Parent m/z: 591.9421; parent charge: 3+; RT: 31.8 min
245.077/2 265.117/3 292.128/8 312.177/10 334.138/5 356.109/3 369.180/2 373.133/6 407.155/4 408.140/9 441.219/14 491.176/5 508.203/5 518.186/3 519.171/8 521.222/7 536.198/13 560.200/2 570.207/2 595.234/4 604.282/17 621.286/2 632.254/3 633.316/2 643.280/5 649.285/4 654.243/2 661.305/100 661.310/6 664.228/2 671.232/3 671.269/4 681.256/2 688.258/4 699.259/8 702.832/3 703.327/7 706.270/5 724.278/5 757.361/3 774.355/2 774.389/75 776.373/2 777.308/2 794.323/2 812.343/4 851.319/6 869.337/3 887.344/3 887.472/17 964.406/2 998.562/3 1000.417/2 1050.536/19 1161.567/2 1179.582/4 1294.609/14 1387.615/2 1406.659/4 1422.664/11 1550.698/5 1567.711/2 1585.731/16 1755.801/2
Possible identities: {"STYQDEYILGYEHR": "near certain, 99%"}
Mods: none
Theoretical neutral mass: 1772.8006 Da
Precursor error: +2.2 ppm
Intensity explained: 78%
Backbone bonds with an ion: 11 of 13
From protein: OAR protein (CCNA_00974, A0A0H3C6X0)
Taxon: Caulobacter vibrioides
Peak annotations:
245.077/2[DE internal] 265.117/3[TY internal] 292.128/8[YQ internal] 312.177/10[y2+] 334.138/5[b3-H2O+] 356.109/3[none] 369.180/2[none] 373.133/6[QDE internal] 407.155/4[YQD internal] 408.140/9[DEY internal] 441.219/14[y3+] 491.176/5[none] 508.203/5[TYQD internal] 518.186/3[none] 519.171/8[none] 521.222/7[DEYI internal] 536.198/13[YQDE internal] 560.200/2[none] 570.207/2[none] 595.234/4[b5+] 604.282/17[y4+] 621.286/2[none] 632.254/3[none] 633.316/2[none] 643.280/5[none] 649.285/4[none] 654.243/2[none] 661.305/100[y5+] 661.310/6[none] 664.228/2[none] 671.232/3[none] 671.269/4[none] 681.256/2[none] 688.258/4[none] 699.259/8[none] 702.832/3[y11-H2O++] 703.327/7[y11-NH3++] 706.270/5[b6-H2O+] 724.278/5[b6+] 757.361/3[y6-NH3+] 774.355/2[none] 774.389/75[y6+] 776.373/2[none] 777.308/2[none] 794.323/2[none] 812.343/4[none] 851.319/6[none] 869.337/3[b7-H2O+] 887.344/3[b7+] 887.472/17[y7+] 964.406/2[none] 998.562/3[none] 1000.417/2[b8+] 1050.536/19[y8+] 1161.567/2[y9-H2O+] 1179.582/4[y9+] 1294.609/14[y10+] 1387.615/2[none] 1406.659/4[none] 1422.664/11[y11+] 1550.698/5[none] 1567.711/2[y12-H2O+] 1585.731/16[y12+] 1755.801/2[none]

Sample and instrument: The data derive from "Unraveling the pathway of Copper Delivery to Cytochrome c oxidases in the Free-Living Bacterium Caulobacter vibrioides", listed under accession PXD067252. The sample comes from Caulobacter vibrioides NA1000. Experimental condition: strain: NA1000; material: whole cells. Digest: trypsin. Instrument: timsTOF Pro.